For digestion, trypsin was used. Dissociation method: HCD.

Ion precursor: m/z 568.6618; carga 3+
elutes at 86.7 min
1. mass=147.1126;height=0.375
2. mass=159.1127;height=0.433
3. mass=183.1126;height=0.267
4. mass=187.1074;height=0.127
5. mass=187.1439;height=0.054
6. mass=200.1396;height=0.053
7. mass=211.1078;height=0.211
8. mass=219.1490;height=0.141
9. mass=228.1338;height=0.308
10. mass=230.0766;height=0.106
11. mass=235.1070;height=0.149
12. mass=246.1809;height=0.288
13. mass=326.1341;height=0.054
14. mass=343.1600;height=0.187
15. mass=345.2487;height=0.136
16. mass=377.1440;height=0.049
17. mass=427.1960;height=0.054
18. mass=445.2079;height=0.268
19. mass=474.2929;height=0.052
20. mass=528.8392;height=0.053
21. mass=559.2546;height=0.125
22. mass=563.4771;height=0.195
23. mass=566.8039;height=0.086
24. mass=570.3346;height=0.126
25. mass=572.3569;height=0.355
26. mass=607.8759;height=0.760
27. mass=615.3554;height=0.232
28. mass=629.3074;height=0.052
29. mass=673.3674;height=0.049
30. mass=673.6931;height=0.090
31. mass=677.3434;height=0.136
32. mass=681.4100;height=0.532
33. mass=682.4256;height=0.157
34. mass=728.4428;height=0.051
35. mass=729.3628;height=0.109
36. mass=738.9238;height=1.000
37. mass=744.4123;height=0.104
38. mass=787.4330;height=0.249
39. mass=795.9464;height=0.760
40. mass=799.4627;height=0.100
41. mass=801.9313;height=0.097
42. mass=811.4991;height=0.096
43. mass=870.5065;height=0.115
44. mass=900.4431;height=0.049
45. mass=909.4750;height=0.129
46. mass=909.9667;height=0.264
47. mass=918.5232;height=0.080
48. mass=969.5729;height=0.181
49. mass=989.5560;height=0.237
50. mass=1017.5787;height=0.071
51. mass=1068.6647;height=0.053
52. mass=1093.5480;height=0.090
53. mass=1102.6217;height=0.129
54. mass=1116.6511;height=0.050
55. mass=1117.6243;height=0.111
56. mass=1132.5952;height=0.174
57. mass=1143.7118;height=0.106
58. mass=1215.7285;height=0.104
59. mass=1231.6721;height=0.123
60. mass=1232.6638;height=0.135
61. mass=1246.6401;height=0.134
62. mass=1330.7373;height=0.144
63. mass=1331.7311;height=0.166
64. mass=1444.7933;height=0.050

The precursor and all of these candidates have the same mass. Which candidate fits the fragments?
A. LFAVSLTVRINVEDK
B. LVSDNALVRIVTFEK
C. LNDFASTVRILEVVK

Selected: C, LNDFASTVRILEVVK.

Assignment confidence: 0.99
Peaks accounted for:
* 147.1126 = y1
* 200.1396 = a2
* 211.1078 = b2-NH3
* 228.1338 = b2
* 230.0766 = internal ND
* 246.1809 = y2
* 326.1341 = b3-NH3
* 343.1600 = b3
* 345.2487 = y3
* 377.1440 = internal NDF
* 474.2929 = y4
* 528.8392 = y9++
* 572.3569 = y10++
* 607.8759 = y11++
* 681.4100 = y12++
* 738.9238 = y13++
* 787.4330 = y14-NH3++
* 795.9464 = y14++
* 1143.7118 = y10